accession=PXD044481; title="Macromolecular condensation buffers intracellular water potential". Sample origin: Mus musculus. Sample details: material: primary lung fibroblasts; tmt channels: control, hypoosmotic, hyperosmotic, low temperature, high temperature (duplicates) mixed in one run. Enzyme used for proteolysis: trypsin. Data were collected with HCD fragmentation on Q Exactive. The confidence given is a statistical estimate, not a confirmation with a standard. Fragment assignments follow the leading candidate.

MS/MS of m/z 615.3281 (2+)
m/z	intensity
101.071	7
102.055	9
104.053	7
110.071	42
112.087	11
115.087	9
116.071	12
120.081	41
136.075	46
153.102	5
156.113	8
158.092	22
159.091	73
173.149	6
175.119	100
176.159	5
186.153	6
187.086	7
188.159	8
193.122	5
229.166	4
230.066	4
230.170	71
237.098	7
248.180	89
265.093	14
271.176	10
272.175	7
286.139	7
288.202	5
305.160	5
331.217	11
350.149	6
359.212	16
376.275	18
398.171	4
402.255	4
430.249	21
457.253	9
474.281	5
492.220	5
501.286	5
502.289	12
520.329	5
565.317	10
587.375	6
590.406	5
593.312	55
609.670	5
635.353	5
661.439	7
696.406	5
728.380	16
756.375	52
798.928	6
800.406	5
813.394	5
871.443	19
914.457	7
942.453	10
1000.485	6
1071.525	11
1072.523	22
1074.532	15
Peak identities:
| m/z | ion |
|---|---|
| 102.055 | imm(E) |
| 112.087 | imm(R-NH3) |
| 136.075 | imm(Y) |
| 158.092 | y1-NH3 |
| 159.091 | imm(W) |
| 175.119 | y1 |
| 230.170 | whole tag |
| 271.176 | y2-NH3 |
| 288.202 | y2 |
| 331.217 | a1 |
| 350.149 | int. YW |
| 359.212 | b1 |
| 398.171 | int. AYY |
| 402.255 | a2 |
| 430.249 | b2 |
| 457.253 | y3-NH3 |
| 474.281 | y3 |
| 565.317 | a3 |
| 593.312 | b3 |
| 728.380 | a4 |
| 756.375 | b4 |
| 800.406 | y5 |
| 871.443 | y6 |
| 914.457 | a5 |
| 942.453 | b5 |
First choice: (+229.16)-EAYYWLR [firm]
Mods: a TMT 6/10/11-plex tag on the N-terminus; Elemental formula: C57[13C]4H85N12[15N]O14; Intensity explained: 57%; Bonds covered: 6 of 6; Source protein: Dolichyl-diphosphooligosaccharide--protein glycosyltransferase subunit STT3A (Stt3a, P46978); Position in protein: 507-513; Organism: Mus musculus; Measured neutral mass: 1228.642 Da